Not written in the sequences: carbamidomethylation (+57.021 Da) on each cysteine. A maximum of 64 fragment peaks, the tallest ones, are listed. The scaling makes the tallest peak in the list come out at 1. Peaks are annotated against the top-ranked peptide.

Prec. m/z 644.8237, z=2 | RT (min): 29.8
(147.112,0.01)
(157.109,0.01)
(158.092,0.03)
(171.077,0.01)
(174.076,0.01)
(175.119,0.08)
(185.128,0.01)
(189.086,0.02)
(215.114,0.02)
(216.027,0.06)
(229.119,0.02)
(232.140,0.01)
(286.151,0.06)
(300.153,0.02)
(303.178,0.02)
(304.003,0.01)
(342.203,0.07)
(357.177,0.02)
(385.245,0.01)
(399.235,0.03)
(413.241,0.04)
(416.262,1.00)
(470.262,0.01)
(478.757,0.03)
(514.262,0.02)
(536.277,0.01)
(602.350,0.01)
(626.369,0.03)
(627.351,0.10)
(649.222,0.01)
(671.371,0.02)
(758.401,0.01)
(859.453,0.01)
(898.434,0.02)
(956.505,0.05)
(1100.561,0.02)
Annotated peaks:
* 147.112 = y1
* 671.371 = y6
* 758.401 = y7
* 859.453 = y8
* 956.505 = y9
* 478.757 = y9(2+)
* 1100.561 = y11
* 189.086 = b2
* 171.077 = b2-H2O
Interpretation: STGSPTSPLNAEK (strong)
Modifications: none; Elemental formula: C53H89N15O22; Monoisotopic mass: 1287.6307 Da; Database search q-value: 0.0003; Source protein: Myosin light chain kinase, smooth muscle (MYLK, Q28824); Position in protein: 1034-1046; Taxon: Bos taurus; Stretches of unproven order: S1-T2, G3-S4, P8-E12

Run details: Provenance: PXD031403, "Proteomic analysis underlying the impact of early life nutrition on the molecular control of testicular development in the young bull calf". The origin of the sample is Bos taurus. Recorded for this sample: material: testes parenchyma. The digesting enzyme was trypsin. MS2 spectra: HCD, acquired on Q Exactive.